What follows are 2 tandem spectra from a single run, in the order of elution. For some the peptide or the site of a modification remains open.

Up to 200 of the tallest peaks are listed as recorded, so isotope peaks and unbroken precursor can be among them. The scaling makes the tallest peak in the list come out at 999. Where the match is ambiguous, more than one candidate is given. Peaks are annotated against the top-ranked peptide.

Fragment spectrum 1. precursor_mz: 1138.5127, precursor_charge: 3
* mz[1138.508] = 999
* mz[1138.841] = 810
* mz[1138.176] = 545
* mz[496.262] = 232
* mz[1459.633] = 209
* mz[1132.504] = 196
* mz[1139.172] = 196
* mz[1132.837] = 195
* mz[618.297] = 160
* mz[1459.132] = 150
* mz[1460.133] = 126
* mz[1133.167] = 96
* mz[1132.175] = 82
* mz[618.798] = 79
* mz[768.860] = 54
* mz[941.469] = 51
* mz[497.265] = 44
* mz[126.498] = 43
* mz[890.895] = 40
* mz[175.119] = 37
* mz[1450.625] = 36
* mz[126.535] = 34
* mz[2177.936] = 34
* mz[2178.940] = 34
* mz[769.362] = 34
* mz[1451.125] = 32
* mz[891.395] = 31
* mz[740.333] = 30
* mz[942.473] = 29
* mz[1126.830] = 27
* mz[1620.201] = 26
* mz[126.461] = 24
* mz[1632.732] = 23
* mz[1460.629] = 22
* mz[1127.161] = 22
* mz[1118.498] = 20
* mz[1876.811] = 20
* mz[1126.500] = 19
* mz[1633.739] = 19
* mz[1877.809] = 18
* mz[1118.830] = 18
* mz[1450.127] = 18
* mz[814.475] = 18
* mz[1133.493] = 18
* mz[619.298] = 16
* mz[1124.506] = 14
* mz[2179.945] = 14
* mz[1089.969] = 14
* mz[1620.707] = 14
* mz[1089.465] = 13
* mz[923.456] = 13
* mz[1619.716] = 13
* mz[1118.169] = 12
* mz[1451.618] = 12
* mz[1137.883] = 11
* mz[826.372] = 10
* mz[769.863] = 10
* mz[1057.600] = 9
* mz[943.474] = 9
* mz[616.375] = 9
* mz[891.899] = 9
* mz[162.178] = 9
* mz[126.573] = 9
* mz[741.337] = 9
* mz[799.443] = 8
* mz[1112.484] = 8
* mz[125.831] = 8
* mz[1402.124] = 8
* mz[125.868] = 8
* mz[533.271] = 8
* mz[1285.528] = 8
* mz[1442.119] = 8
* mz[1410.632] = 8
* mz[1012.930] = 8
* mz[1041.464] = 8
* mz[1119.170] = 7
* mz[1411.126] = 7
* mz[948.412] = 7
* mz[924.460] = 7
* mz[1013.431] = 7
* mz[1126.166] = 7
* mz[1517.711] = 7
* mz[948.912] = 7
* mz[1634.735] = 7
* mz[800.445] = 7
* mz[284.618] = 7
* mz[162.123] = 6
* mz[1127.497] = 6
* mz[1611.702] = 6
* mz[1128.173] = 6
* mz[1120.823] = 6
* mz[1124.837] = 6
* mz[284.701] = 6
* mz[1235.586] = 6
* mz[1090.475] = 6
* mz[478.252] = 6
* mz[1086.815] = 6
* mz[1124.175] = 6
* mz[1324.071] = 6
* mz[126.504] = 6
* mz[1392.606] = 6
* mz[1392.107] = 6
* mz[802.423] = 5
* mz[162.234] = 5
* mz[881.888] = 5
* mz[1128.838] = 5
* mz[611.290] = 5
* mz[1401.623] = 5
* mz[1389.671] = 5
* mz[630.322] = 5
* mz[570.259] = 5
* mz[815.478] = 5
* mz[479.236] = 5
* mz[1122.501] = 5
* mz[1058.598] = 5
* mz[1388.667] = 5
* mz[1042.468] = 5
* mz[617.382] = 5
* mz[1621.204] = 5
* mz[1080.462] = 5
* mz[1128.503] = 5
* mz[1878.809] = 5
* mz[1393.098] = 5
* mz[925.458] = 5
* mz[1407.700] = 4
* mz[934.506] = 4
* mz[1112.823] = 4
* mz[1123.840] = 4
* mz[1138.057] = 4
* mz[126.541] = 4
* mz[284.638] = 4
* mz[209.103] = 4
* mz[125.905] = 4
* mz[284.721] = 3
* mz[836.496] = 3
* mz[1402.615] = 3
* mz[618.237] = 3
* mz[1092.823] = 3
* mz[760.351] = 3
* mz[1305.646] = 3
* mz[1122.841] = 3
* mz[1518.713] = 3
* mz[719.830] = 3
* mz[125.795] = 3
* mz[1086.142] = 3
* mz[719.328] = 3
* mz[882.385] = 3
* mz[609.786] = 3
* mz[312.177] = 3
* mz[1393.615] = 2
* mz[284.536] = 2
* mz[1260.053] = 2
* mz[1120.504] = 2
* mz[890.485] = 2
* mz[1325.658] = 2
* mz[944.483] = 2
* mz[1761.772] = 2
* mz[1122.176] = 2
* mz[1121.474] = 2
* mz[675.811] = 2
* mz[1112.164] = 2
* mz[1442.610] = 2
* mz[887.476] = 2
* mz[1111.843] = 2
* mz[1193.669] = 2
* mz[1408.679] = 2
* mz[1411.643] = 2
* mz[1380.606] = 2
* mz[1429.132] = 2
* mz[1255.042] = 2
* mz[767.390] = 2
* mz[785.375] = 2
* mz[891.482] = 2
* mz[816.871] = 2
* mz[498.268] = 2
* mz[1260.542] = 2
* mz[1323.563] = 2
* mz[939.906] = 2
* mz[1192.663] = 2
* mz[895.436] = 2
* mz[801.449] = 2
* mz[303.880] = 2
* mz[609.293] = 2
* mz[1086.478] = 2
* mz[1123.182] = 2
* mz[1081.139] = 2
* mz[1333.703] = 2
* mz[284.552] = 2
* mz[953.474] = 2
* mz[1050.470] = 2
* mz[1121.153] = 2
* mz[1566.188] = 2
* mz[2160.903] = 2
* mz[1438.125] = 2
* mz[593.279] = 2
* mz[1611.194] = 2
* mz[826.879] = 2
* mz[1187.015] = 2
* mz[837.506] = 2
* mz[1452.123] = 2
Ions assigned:
* 175.119 = y1
* 209.103 = int. AH
* 312.177 = y2
* 478.252 = y4-H2O
* 479.236 = y4-NH3
* 496.262 = y4
* 497.265 = y4+i
* 498.268 = y4+2i
* 593.279 = y5-H2O
* 609.293 = y10-H2O²⁺
* 609.786 = y10-NH3²⁺
* 611.290 = y5
* 618.297 = y10²⁺
* 618.798 = y10²⁺+i
* 619.298 = y10²⁺+2i
* 630.322 = b5
* 675.811 = y11²⁺
* 719.328 = y12²⁺
* 719.830 = y12²⁺+i
* 760.351 = y13-NH3²⁺
* 768.860 = y13²⁺
* 769.362 = y13²⁺+i
* 769.863 = y13²⁺+2i
* 816.871 = b14²⁺
* 826.372 = y14²⁺
* 826.879 = y14²⁺+i
* 881.888 = y15-H2O²⁺
* 882.385 = y15-H2O²⁺+i
* 890.895 = y15²⁺
* 891.395 = y15²⁺+i
* 891.899 = y15²⁺+2i
* 895.436 = b7
* 948.412 = y16²⁺
* 948.912 = y16²⁺+i
* 1012.930 = y17²⁺
* 1013.431 = y17²⁺+i
* 1080.462 = b19-H2O²⁺
* 1089.465 = b19²⁺
* 1089.969 = b19²⁺+i
* 1090.475 = b19²⁺+2i
* 1132.175 = precursor-H2O³⁺
* 1132.504 = precursor-NH3³⁺
* 1132.837 = precursor-NH3³⁺+i
* 1133.167 = precursor-NH3³⁺+2i
* 1133.493 = precursor-NH3³⁺+3i
* 1138.176 = precursor³⁺
* 1138.508 = precursor³⁺+i
* 1138.841 = precursor³⁺+2i
* 1139.172 = precursor³⁺+3i
* 1235.586 = y10
* 1255.042 = b22²⁺
* 1323.563 = b23²⁺
* 1324.071 = b23²⁺+i
* 1388.667 = b12
* 1389.671 = b12+i
* 1392.107 = y24²⁺
* 1392.606 = y24²⁺+i
* 1393.098 = y24²⁺+2i
* 1401.623 = b24²⁺
* 1402.124 = b24²⁺+i
* 1402.615 = b24²⁺+2i
* 1450.127 = b25-H2O²⁺
* 1450.625 = b25-NH3²⁺
* 1451.125 = b25-NH3²⁺+i
* 1451.618 = b25-NH3²⁺+2i
* 1452.123 = b25-NH3²⁺+3i
* 1459.132 = b25²⁺
* 1459.633 = b25²⁺+i
* 1460.133 = b25²⁺+2i
* 1460.629 = b25²⁺+3i
* 1517.711 = b13
* 1518.713 = b13+i
* 1611.194 = b28-NH3²⁺
* 1611.702 = b28-NH3²⁺+i
* 1619.716 = b28²⁺
* 1632.732 = b14
* 1633.739 = b14+i
* 1634.735 = b14+2i
* 1761.772 = b15
* 1876.811 = b16
* 1877.809 = b16+i
* 1878.809 = b16+2i
* 2160.903 = b19-NH3
* 2177.936 = b19
* 2178.940 = b19+i
* 2179.945 = b19+2i
Peptide candidates:
1. HQAHRHQGHGIEEDEDVSDGHHHRDPSHR isolated at M+1 | 0.90

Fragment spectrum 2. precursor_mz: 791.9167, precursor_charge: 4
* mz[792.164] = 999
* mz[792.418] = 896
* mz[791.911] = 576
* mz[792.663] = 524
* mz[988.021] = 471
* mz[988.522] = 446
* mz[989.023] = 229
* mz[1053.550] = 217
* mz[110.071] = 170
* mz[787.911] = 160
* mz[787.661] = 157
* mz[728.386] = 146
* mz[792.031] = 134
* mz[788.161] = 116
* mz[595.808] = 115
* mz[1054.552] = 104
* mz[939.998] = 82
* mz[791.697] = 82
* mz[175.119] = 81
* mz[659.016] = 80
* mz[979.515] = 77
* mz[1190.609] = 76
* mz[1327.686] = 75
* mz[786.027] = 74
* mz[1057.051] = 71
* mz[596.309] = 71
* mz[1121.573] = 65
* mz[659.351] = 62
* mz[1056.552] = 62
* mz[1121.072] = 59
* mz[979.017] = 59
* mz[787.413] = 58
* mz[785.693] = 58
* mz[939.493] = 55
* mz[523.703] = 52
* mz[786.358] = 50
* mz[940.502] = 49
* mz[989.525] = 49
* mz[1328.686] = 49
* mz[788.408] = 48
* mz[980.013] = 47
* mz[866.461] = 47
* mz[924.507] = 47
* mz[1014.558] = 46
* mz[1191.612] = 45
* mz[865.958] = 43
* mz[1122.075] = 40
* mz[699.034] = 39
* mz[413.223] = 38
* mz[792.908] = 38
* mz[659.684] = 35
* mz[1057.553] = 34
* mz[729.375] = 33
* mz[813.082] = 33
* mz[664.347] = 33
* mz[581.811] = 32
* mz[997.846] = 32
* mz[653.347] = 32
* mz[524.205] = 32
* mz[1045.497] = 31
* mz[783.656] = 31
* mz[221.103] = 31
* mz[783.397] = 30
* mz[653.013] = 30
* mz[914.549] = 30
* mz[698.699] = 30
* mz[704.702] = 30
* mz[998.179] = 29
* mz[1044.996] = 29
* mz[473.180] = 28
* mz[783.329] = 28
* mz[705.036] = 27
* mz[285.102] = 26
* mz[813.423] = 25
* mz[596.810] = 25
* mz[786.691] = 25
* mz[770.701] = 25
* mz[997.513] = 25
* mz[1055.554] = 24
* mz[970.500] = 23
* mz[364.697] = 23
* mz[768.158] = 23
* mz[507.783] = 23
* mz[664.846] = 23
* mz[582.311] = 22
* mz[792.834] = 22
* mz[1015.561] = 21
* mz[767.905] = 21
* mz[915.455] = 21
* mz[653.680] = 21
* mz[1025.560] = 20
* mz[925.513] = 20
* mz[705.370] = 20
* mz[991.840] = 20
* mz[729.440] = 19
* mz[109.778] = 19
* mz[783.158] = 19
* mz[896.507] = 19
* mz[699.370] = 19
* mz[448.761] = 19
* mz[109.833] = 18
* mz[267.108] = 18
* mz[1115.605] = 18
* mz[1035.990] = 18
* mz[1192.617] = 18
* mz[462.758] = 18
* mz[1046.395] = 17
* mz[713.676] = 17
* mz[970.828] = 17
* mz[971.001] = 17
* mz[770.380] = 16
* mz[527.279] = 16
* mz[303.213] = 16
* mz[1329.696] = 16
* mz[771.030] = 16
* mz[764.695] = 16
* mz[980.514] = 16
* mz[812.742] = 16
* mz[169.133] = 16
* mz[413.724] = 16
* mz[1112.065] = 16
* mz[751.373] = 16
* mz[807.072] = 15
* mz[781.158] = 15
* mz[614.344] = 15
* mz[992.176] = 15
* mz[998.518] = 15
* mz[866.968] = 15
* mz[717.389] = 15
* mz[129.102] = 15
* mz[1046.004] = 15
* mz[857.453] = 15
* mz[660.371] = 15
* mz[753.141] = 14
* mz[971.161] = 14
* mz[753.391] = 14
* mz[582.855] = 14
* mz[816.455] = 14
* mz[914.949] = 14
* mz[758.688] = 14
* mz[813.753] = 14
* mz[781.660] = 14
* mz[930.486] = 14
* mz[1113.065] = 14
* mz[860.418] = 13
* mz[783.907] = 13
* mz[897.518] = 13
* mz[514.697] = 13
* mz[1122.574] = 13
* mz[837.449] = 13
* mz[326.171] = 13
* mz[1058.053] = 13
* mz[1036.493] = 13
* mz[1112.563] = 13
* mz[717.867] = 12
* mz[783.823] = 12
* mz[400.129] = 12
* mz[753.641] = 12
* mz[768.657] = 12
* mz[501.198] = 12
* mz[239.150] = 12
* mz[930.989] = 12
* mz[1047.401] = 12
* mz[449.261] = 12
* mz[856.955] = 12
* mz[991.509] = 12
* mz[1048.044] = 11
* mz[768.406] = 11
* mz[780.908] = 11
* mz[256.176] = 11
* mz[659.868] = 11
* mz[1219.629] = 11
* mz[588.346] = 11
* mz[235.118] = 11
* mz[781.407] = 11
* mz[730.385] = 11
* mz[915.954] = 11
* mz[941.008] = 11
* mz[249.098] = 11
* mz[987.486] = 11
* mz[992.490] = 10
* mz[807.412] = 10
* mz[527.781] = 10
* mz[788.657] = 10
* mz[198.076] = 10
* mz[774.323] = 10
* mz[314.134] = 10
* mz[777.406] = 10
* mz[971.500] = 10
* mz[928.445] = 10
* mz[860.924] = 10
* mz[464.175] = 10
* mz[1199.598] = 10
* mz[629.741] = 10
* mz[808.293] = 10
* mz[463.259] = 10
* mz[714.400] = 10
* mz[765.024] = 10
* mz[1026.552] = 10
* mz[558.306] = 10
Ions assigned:
* 110.071 = immonium H
* 175.119 = y1
* 235.118 = int. HP
* 239.150 = b2-NH3
* 249.098 = int. EH-H2O
* 256.176 = b2
* 267.108 = int. EH
* 326.171 = int. PVE
* 364.697 = b7²⁺
* 413.223 = b8²⁺
* 413.724 = b8²⁺+i
* 462.758 = b9²⁺
* 463.259 = b9²⁺+i
* 527.279 = b10²⁺
* 527.781 = b10²⁺+i
* 582.855 = y10²⁺
* 595.808 = b11²⁺
* 596.309 = b11²⁺+i
* 596.810 = b11²⁺+2i
* 614.344 = b6
* 659.016 = y18³⁺
* 659.351 = y18³⁺+i
* 659.684 = y18³⁺+2i
* 704.702 = y19³⁺
* 705.036 = y19³⁺+i
* 705.370 = y19³⁺+2i
* 714.400 = y12-H2O²⁺
* 717.867 = b13²⁺
* 728.386 = b7
* 729.440 = y6
* 787.413 = precursor-H2O⁴⁺
* 787.661 = precursor-NH3⁴⁺
* 787.911 = precursor-NH3⁴⁺+i
* 788.161 = precursor-NH3⁴⁺+2i
* 788.408 = precursor-NH3⁴⁺+3i
* 791.911 = precursor⁴⁺
* 792.164 = precursor⁴⁺+i
* 792.418 = precursor⁴⁺+2i
* 792.663 = precursor⁴⁺+3i
* 812.742 = b23³⁺
* 813.082 = b23³⁺+i
* 813.423 = b23³⁺+2i
* 813.753 = b23³⁺+3i
* 837.449 = y15²⁺
* 856.955 = y16-H2O²⁺
* 857.453 = y16-NH3²⁺
* 860.418 = b17²⁺
* 860.924 = b17²⁺+i
* 865.958 = y16²⁺
* 866.461 = y16²⁺+i
* 866.968 = y16²⁺+2i
* 896.507 = a9
* 897.518 = a9+i
* 914.549 = y8
* 924.507 = b9
* 925.513 = b9+i
* 930.486 = y17-H2O²⁺
* 930.989 = y17-H2O²⁺+i
* 939.493 = y17²⁺
* 939.998 = y17²⁺+i
* 940.502 = y17²⁺+2i
* 941.008 = y17²⁺+3i
* 970.500 = y27³⁺
* 970.828 = y27³⁺+i
* 971.161 = y27³⁺+2i
* 971.500 = y27³⁺+3i
* 979.017 = y18-H2O²⁺
* 979.515 = y18-NH3²⁺
* 980.013 = y18-NH3²⁺+i
* 980.514 = y18-NH3²⁺+2i
* 988.021 = y18²⁺
* 988.522 = y18²⁺+i
* 989.023 = y18²⁺+2i
* 989.525 = y18²⁺+3i
* 997.513 = b28³⁺
* 997.846 = b28³⁺+i
* 998.179 = b28³⁺+2i
* 998.518 = b28³⁺+3i
* 1025.560 = a10
* 1048.044 = y19-NH3²⁺
* 1053.550 = b10
* 1054.552 = b10+i
* 1055.554 = precursor³⁺
* 1056.552 = y19²⁺
* 1057.051 = y19²⁺+i
* 1057.553 = y19²⁺+2i
* 1058.053 = y19²⁺+3i
* 1112.065 = y20-H2O²⁺
* 1112.563 = y20-H2O²⁺+i
* 1113.065 = y20-H2O²⁺+2i
* 1121.072 = y20²⁺
* 1121.573 = y20²⁺+i
* 1122.075 = y20²⁺+2i
* 1122.574 = y20²⁺+3i
* 1190.609 = b11
* 1191.612 = b11+i
* 1192.617 = b11+2i
Peptide candidates:
1. VRGVAMNPVEHPFGGGNH[Oxidation]QHIGKPSTIRR | 0.50
2. VRGVAMNPVEHPFGGGNHQH[Oxidation]IGKPSTIRR | 0.20

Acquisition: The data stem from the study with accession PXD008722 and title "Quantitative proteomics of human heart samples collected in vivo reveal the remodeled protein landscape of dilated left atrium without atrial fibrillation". Species sampled: Homo sapiens. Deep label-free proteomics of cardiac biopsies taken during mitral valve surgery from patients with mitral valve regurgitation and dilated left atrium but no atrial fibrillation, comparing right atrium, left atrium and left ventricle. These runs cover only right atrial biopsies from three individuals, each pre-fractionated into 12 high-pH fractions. Experimental condition: material: right atrium biopsy; clinical group: mitral valve regurgitation; fraction: 7. Protein cleavage by trypsin. MS/MS on Q Exactive, fragmentation by HCD.